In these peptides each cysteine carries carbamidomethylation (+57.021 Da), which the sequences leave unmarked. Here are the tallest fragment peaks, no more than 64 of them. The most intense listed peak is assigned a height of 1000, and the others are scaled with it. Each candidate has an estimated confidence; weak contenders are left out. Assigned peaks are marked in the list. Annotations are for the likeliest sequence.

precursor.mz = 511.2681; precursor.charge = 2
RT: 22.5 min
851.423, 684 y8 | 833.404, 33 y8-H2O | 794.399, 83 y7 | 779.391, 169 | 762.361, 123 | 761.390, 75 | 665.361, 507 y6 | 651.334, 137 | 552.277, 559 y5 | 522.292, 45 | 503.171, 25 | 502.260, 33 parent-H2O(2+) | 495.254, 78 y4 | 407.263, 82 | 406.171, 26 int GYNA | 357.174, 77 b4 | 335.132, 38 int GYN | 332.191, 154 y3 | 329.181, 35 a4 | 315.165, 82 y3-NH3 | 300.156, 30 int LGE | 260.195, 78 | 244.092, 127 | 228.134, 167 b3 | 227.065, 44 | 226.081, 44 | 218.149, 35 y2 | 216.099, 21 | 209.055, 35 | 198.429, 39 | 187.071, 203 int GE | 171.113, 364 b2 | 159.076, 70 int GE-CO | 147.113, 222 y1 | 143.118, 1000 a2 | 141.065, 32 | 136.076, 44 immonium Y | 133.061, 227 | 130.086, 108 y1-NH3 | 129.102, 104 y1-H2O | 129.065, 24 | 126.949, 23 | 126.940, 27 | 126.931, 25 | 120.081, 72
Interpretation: GLGEIGYNAK (99%)
Mods: none; Chemical formula: C45H72N12O15; Mass error: -2.3 ppm; Backbone bonds with an ion: 8 of 9; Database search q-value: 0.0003; Precursor neutral mass: 1020.522 Da; Residues the ladder does not order: G1-L2

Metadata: Proteolysis: trypsin. The spectra were recorded with HCD fragmentation.